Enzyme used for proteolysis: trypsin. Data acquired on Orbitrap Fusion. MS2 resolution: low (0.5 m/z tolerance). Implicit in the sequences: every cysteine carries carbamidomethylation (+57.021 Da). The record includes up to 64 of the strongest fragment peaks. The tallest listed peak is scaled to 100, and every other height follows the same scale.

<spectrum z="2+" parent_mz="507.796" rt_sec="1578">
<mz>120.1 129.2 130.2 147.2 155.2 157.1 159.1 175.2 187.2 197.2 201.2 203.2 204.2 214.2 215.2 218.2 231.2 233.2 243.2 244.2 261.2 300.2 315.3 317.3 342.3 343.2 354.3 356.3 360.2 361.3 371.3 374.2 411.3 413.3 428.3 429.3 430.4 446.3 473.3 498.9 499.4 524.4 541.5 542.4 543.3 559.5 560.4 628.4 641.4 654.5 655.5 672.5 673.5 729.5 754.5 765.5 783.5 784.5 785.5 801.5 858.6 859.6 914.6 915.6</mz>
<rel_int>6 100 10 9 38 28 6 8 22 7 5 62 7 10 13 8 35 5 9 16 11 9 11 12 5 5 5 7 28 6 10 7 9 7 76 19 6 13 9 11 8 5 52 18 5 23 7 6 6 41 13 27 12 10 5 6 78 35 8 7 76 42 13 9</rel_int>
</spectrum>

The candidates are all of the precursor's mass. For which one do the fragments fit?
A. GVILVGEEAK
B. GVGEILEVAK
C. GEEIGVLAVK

Best fit: B
Tally of matched b and y ions: 5 for A, 12 for B and 5 for C.

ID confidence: near certain
Annotated peaks:
| m/z | ion |
|---|---|
| 129.2 | a2 |
| 428.3 | y4-18 or a5 |
| 858.6 | y8 |
| 859.6 | y8 iso1 |
| 157.1 | b2 |
| 672.5 | y6 |
| 559.5 | y5 |
| 446.3 | y4 |
| 673.5 | y6 iso1 |
| 317.3 | y3 |
| 315.3 | a4 |
| 498.9 | parent-18^2+ |
| 214.2 | b3 |
| 300.2 | y3-17 |
| 147.2 | y1 |
| 218.2 | y2 |
| 560.4 | y5 iso1 |
| 801.5 | y7 |
| 197.2 | b3-17 |
| 201.2 | y2-17 |
| 343.2 | b4 |